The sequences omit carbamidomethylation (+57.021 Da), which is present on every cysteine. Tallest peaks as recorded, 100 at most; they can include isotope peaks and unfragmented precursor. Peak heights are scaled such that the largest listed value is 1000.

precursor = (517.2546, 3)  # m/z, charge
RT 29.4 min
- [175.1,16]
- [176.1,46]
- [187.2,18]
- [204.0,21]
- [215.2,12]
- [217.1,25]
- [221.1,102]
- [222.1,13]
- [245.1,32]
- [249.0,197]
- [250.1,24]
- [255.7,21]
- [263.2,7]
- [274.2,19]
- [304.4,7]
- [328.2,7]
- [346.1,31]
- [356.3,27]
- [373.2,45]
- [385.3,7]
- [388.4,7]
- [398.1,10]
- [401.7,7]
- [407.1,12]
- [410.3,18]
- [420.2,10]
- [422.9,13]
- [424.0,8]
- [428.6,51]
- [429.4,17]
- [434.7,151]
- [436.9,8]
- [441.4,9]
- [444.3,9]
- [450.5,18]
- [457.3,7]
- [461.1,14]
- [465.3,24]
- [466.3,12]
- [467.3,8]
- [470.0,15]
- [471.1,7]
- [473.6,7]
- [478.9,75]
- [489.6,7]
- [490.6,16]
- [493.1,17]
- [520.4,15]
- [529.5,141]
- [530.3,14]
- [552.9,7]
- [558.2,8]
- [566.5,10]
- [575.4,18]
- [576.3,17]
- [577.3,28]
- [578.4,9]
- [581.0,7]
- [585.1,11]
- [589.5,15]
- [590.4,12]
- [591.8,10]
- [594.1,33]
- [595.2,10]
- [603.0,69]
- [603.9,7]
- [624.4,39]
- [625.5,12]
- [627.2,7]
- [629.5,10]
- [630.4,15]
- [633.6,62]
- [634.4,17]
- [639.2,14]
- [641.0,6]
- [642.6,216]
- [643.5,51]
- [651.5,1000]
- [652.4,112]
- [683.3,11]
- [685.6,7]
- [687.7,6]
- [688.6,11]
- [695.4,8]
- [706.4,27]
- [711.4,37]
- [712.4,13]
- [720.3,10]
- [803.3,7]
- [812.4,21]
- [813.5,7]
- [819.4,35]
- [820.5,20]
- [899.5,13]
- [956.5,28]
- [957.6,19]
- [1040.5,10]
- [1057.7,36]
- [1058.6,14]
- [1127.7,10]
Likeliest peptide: [Gln->pyro-Glu]-QHPFTGSTSNHVVR (prob. 99%)
Modifications: cyclisation to pyroglutamate on the N-terminus; Molecular formula: C67H100N22O21; Calculated monoisotopic mass: 1548.7433 Da; Matched intensity: 65%; Bond coverage: 9 of 13; Neutral mass: 1548.742 Da; Residues the ladder does not order: Q1-H2, G6-S7, V12-R14
Interpreted peaks: 651.5 -> y12(2+); 642.6 -> y12-H2O(2+); 249.0 -> b2; 434.7 -> y12(3+); 529.5 -> y10(2+); 221.1 -> a2; 478.9 -> y9(2+); 603.0 -> y11(2+); 373.2 -> y3; 624.4 -> y5; 711.4 -> y6; 1057.7 -> y10; 346.1 -> b3; 956.5 -> y9; 577.3 -> b5-NH3; 465.3 -> a4; 812.4 -> y7; 255.7 -> y4(2+); 957.6 -> y9 isotope; 1058.6 -> y10 isotope; 712.4 -> y6 isotope; 625.5 -> y5 isotope; 578.4 -> b5-NH3 isotope; 813.5 -> y7 isotope

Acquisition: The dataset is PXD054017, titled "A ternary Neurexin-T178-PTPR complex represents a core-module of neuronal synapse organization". Species in the dataset: Mus musculus and Rattus norvegicus. Sample details: material: brain membrane fraction; treatment: affinity purification with anti-RTN4R; method: Orbitrap Elite, CID top10. The peptides come from proteins digested with trypsin. Fragment masses are of low resolution, good to about 0.5 m/z.